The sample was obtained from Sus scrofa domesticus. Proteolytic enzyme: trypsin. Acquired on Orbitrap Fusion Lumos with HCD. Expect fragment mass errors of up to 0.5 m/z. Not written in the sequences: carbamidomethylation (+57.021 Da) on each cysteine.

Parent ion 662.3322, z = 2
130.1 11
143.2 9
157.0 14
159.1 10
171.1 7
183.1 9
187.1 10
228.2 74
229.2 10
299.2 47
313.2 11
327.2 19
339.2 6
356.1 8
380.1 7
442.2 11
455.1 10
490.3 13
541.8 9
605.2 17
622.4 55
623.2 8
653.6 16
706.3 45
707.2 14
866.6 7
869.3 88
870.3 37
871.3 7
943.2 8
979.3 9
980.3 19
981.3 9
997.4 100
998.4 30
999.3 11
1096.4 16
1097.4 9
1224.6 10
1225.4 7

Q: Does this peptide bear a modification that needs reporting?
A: Yes, modified as follows: a heavy SILAC label on R11.

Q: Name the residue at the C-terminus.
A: Arginine (R).

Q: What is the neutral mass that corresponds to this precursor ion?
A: By the relation M = (m/z − 1.00728) × 2, M is 1322.650 Da.

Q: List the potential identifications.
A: VGAVQYTYEQR(+10)
How sure: 99%

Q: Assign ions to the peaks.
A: b2 157.0, b3 228.2, a4 299.2, y2 313.2, b4 327.2, y3 442.2, b5 455.1, y7-H2O 2+ 490.3, y4 605.2, p-H2O 2+ 653.6, y5 706.3, y5 13C 707.2, y6 869.3, y6 13C 870.3, y7-H2O 979.3, y7 997.4, y7 13C 998.4, y8 1096.4, y8 13C 1097.4, y10 1224.6, y10 13C 1225.4

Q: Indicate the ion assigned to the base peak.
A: m/z 997.4 is labelled y7, which refers to the last 7 residues (QYTYEQR), charge 1+.

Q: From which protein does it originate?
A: Vitrin (VIT, A0A8D1BXA4), residues 512 to 522; number of other genes with the same peptide: 3.

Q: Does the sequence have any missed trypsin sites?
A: No missed cleavages.